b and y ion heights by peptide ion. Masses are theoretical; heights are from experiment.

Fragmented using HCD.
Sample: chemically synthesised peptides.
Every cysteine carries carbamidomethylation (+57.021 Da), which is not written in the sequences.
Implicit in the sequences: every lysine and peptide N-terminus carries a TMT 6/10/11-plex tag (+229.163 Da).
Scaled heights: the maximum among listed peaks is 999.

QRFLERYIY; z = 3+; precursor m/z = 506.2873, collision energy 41
452.266|999 <b5++>
120.081|568 <imm. F>
358.229|431 <b1>
257.669|379 <b2++>
182.081|362 <y1>
856.456|362 <y6>
743.372|327 <y5>
1003.525|327 <y7>
580.317|258 <y8++>
903.525|241 <b5>
614.330|224 <y4>
387.745|190 <b4++>
331.203|138 <b3++>
295.165|86 <y2>
530.317|52 <b6++>
611.848|52 <b7++>
774.482|34 <b4>

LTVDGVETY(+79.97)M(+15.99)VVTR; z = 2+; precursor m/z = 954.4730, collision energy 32
658.397|999 <b4>
343.254|380 <b1>
175.119|260 <y1>
444.302|260 <b2>
1250.549|240 <y10>
543.370|220 <b3>
814.487|200 <b6>
943.530|180 <b7>
276.167|160 <y2>
715.419|110 <b5>
965.416|60 <y7>
1365.576|60 <y11>
1565.692|60 <y13>
375.235|50 <y3>
1044.578|50 <b8>
1464.644|50 <y12>
474.303|40 <y4>
1287.607|30 <b9>
1094.459|20 <y8>

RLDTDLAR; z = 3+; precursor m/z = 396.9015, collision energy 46
175.119|999 <y1>
307.695|659 <b3++>
359.240|549 <y3>
415.732|430 <b5++>
193.639|360 <b1++>
246.156|360 <y2>
474.267|140 <y4>
575.315|110 <y5>
358.219|80 <b4++>
386.271|70 <b1>
690.342|50 <y6>
499.355|40 <b2>
830.457|40 <b5>
614.382|30 <b3>
250.181|20 <b2++>
715.430|20 <b4>
803.426|20 <y7>

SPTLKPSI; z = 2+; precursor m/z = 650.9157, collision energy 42
317.202|999 <b1>
493.326|599 <b5++>
628.387|360 <b4>
673.445|340 <y4>
515.303|330 <b3>
984.629|280 <y7>
316.187|190 <y3>
985.645|160 <b5>
585.368|90 <b7++>
786.529|90 <y5>
492.818|70 <y7++>
219.134|60 <y2>
887.576|40 <y6>
414.255|20 <b2>
541.852|20 <b6++>

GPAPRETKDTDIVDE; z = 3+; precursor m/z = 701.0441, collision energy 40
813.946|999 <b11++>
455.282|607 <b3>
263.087|428 <y2>
287.192|250 <b1>
148.060|214 <y1>
705.909|178 <b9++>
354.721|143 <b5++>
870.488|107 <b12++>
907.970|107 <y14++>
419.243|71 <b6++>

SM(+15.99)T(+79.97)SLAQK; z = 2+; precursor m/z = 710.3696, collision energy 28
775.488|999 <y5>
575.371|380 <y3>
376.276|330 <y1>
504.334|240 <y2>
688.456|180 <y4>
645.252|140 <b3>
317.202|120 <b1>
916.405|120 <b6>
845.368|110 <b5>
1044.463|100 <b7>
464.238|90 <b2>

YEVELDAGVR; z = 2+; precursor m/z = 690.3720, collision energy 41
402.246|999 <y4>
175.119|679 <y1>
522.276|380 <b2>
750.387|380 <b4>
978.498|280 <b6>
621.345|240 <b3>
393.234|190 <b1>
630.357|120 <y6>
863.471|100 <b5>
331.209|90 <y3>
858.468|90 <y8>
1106.557|80 <b8>
987.511|60 <y9>
1049.535|50 <b7>
517.273|40 <y5>
274.187|30 <y2>
759.400|30 <y7>

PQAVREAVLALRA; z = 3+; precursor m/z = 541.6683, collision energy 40
632.882|999 <b10++>
597.364|789 <b9++>
526.319|669 <b3>
540.822|629 <b8++>
543.361|500 <y5>
642.430|470 <y6>
625.387|370 <b4>
713.467|370 <y7>
689.424|330 <b11++>
455.282|310 <b2>
842.509|310 <y8>
430.277|280 <y4>
391.248|230 <b5++>
491.288|210 <b7++>
455.769|180 <b6++>
648.891|150 <y12++>
981.568|150 <b7>
1080.636|130 <b8>
359.240|100 <y3>
246.156|60 <y2>
549.343|60 <y10++>
584.862|50 <y11++>

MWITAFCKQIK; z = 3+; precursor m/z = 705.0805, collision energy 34
361.211|999 <b1>
376.276|999 <y1>
727.434|999 <y8++>
877.015|500 <y10++>

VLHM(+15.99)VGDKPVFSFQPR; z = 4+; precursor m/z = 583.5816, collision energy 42
442.323|999 <b2>
290.194|699 <b3++>
329.239|460 <b1>
667.893|240 <y9++>
579.382|230 <b3>
363.712|190 <b4++>
753.917|130 <y11++>
781.399|120 <y6>
977.520|120 <y8>
272.172|110 <y2>
634.331|90 <y5>
803.451|80 <y12++>
175.119|60 <y1>
547.299|50 <y4>
400.230|30 <y3>
452.269|30 <b8+++>
725.406|30 <y10++>
726.417|30 <b4>
880.468|30 <y7>
499.271|20 <b7++>

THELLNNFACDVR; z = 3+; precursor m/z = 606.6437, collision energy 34
299.163|999 <b3++>
355.705|859 <b4++>
274.187|649 <y2>
620.282|460 <y5>
469.269|350 <b6++>
468.277|330 <b2>
710.403|330 <b4>
995.436|240 <y8>
526.290|230 <b7++>
767.350|220 <y6>
881.393|210 <y7>
549.245|200 <y4>
412.247|180 <b5++>
175.119|150 <y1>
234.642|140 <b2++>
823.488|130 <b5>
1108.520|70 <y9>
331.218|60 <b1>
599.825|60 <b8++>
937.530|50 <b6>
389.214|40 <y3>
1051.573|30 <b7>

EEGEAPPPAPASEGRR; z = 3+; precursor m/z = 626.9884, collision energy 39
745.357|999 <b5>
674.319|549 <b4>
386.707|340 <y7++>
519.278|210 <y10++>
567.804|190 <y11++>
175.119|170 <y1>
772.406|150 <y7>
940.496|120 <y9>
470.752|80 <y9++>
545.277|80 <b3>
488.255|70 <b2>
603.323|70 <y12++>
194.624|60 <y3++>
359.213|60 <b1>
1037.549|60 <y10>
843.443|50 <y8>
388.242|40 <y3>
604.316|40 <y5>
842.409|40 <b6>
331.220|30 <y2>
696.355|30 <y14++>
760.876|20 <y15++>
852.923|20 <b15++>
302.662|10 <y5++>
517.284|10 <y4>
1107.552|10 <b9>

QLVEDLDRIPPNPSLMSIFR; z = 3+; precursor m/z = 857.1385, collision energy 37
599.835|999 <b8++>
764.427|866 <y13++>
814.451|733 <b5>
175.119|666 <y1>
878.482|599 <y15++>
1258.661|599 <y11>
358.229|533 <b1>
629.834|466 <y11++>
471.313|400 <b2>
950.513|333 <y8>
570.381|266 <b3>
699.424|266 <b4>
810.451|266 <b12++>
1042.562|266 <b7>
120.081|200 <imm. F>
656.377|200 <b9++>
902.494|200 <b14++>
1161.609|200 <y10>
927.535|133 <b6>
935.996|133 <y16++>
1068.072|133 <b17++>
1106.593|133 <y19++>
1198.148|133 <b19++>
1371.745|133 <y12>
1000.517|67 <y17++>
1064.556|67 <y9>

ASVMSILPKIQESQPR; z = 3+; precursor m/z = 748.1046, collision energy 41
705.380|999 <b5>
656.383|589 <y9++>
388.239|519 <b2>
618.348|470 <b4>
818.464|380 <b6>
301.207|360 <b1>
1311.758|350 <y9>
487.308|330 <b3>
931.548|270 <b7>
272.172|260 <y2>
487.262|220 <y4>
693.433|190 <b9++>
712.925|180 <y10++>
744.363|170 <y6>
857.448|170 <y7>
175.119|130 <y1>
878.503|120 <y13++>
616.305|90 <y5>
1424.842|80 <y10>
400.230|60 <y3>
749.975|60 <b10++>
814.005|60 <b11++>
812.983|40 <y12++>
922.042|40 <b13++>
971.553|40 <y15++>
1034.597|30 <b15++>
1214.705|30 <y8>
769.467|20 <y11++>
928.037|20 <y14++>
986.071|20 <b14++>
1624.958|20 <y12>
607.856|10 <y8++>
1537.926|10 <y11>